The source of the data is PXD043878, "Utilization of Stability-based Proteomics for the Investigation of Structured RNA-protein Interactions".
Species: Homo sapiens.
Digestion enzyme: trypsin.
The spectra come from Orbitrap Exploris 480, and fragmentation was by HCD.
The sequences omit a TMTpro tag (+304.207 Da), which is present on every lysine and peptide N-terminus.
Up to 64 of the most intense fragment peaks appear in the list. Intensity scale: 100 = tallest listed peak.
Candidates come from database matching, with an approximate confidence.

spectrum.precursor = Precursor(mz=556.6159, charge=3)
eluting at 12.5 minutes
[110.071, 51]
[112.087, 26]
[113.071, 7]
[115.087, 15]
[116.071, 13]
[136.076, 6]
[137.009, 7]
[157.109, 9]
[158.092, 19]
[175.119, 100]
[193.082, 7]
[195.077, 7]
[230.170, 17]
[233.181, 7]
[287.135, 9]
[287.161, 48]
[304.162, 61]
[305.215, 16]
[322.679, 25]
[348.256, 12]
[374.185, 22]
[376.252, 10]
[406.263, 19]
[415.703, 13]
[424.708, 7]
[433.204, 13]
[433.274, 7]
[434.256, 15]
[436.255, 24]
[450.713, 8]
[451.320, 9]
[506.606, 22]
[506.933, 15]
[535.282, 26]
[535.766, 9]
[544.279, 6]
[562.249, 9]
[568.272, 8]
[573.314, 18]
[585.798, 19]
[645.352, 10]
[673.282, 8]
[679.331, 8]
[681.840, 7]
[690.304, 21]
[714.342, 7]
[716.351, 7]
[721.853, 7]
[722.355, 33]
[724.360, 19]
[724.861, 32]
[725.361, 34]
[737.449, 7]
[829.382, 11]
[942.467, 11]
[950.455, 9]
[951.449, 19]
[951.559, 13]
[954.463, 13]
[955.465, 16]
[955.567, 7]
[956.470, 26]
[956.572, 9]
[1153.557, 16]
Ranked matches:
#1 EM[Oxidation]QLRQEEER, near certain, 99%
Mass error: -0.6 ppm; Explained intensity: 37%; Bonds covered: 7 of 9; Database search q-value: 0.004; From protein: Splicing factor, proline- and glutamine-rich (SFPQ, P23246); Position in protein: 562-571; Organism: Homo sapiens; Residues the ladder does not order: Q3-R5
Fragment matches:
Imm-R-NH3 112.087
y1-H2O 157.109
y1-NH3 158.092
y1 175.119
y2-NH3 287.135
y2 304.162
intact tag 305.215
a1 406.263
y3 433.204
b1 434.256
p-CH4SO+++ 535.282
y8-NH3++ 535.766
y8++ 544.279
y4 562.249
b3-CH4SO 645.352
y5-NH3 673.282
y5 690.304
y6-NH3 829.382
y7-NH3 942.467